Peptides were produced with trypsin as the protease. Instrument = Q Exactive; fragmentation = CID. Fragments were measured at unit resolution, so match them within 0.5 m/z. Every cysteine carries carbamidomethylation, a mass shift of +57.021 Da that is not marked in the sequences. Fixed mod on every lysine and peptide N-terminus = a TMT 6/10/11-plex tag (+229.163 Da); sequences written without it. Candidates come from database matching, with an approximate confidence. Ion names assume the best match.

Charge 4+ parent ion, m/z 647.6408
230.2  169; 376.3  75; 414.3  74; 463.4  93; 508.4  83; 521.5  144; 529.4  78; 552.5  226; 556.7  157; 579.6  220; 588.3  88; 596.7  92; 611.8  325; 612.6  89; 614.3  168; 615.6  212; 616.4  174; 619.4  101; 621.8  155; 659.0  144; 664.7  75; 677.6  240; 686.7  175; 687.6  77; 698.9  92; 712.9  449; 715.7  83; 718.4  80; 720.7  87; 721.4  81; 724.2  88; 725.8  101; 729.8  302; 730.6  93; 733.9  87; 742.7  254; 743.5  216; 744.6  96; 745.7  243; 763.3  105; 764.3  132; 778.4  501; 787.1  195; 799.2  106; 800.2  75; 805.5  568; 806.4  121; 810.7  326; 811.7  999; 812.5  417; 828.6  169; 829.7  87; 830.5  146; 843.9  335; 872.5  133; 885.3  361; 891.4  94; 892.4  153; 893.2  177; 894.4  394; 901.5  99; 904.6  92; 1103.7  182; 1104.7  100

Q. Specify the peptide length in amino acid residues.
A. It has 17 residues.

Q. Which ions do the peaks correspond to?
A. 1103.7 y7, 552.5 y7^2, 894.4 y11^2, 763.3 y16^3, 414.3 b2, 614.3 b4, 579.6 b7^2, 686.7 b9^2, 729.8 b14^3, 805.5 b16^3, 677.6 b9-18^2, 1104.7 y7 isotope

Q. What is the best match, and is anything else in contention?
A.
1. ALAEEGKITIPTFKPER: confident

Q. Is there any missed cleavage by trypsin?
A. Uncut after K7; total 1.

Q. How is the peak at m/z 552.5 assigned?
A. What appears at m/z 552.5 is y7^2, namely the last 7 residues (PTFKPER), charge 2+.

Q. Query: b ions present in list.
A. b2, b4, b7, b9, b14 and b16.